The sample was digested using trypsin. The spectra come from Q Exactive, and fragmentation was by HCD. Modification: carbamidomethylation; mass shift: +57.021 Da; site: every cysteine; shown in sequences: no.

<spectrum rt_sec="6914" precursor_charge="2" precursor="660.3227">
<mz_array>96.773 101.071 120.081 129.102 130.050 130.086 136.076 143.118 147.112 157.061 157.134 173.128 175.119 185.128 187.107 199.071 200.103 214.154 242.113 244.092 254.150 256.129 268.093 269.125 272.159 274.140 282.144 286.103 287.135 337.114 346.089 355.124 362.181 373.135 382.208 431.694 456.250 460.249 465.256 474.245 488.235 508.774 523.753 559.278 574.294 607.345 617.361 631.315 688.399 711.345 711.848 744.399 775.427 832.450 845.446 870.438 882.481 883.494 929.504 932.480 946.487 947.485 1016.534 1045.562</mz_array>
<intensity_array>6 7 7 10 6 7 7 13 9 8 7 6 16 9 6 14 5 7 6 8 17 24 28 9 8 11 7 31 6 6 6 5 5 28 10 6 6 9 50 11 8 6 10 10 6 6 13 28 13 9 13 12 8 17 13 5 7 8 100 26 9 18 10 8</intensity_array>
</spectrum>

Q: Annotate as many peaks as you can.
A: y(1) +R 175.119 | y(5) 617.361 | y(6) +A 688.399 | y(7) +S 775.427 | y(8) +G 832.450 | y(9) +P 929.504 | y(9)(2+) 465.256 | y(10) +S 1016.534 | y(10)(2+) 508.774 | b(1) +(ac)-S 130.050 | y(2)-17 287.135 | y(9)-18(2+) 456.250 | b(2)-18 199.071 | b(3)-18 286.103 | b(4)-18 373.135 | SPG internal 242.113 | ASL-18 internal 254.150 | ASL internal 272.159

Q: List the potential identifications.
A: {"(ac)-SSSSPGSASLLER": "99%"}

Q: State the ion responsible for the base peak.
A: Peak at m/z 929.504, assigned y(9): the last 9 residues (PGSASLLER), charge 1+.

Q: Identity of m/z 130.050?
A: The peak at m/z 130.050 is assigned to b(1), which represents the first residue (S), charge 1+.

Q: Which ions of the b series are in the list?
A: b1.

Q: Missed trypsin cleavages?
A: The peptide contains none.